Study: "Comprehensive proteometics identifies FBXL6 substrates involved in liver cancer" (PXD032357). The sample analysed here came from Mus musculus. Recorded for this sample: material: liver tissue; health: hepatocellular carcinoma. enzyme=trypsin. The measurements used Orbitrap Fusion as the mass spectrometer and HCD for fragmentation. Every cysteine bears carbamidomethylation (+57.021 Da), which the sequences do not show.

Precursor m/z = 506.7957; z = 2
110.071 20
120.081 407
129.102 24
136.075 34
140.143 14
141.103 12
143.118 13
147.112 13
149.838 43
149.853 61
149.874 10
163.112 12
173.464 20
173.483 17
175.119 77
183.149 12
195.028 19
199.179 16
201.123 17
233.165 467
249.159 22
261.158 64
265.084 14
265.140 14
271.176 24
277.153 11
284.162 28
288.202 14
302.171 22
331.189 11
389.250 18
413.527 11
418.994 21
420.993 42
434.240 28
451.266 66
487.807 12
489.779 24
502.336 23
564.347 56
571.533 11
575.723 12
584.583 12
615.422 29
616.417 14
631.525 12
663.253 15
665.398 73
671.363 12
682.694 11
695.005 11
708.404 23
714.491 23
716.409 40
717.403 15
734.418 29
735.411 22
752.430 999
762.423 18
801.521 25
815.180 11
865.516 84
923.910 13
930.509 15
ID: FISTIYLR
P(correct): 99%
Alternative assignments: -
PTMs: none
Calculated mass: 1011.5753 Da
Precursor mass error: +1.5 ppm
Intensity explained: 76%
Cleavages seen: 7 of 7
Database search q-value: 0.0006
Neutral mass: 1011.577 Da
What each peak is: imm. F (120.081); imm. Y (136.075); y1 (175.119); int(IS) (201.123); a2 (233.165); int(IY-CO) (249.159); b2 (261.158); y2-NH3 (271.176); int(IY) (277.153); int(IST-H2O) (284.162); y2 (288.202); int(IST) (302.171); y3-NH3 (434.240); y3 (451.266); y4 (564.347); y5 (665.398); y6-H2O (734.418); y6-NH3 (735.411); y6 (752.430); y7 (865.516)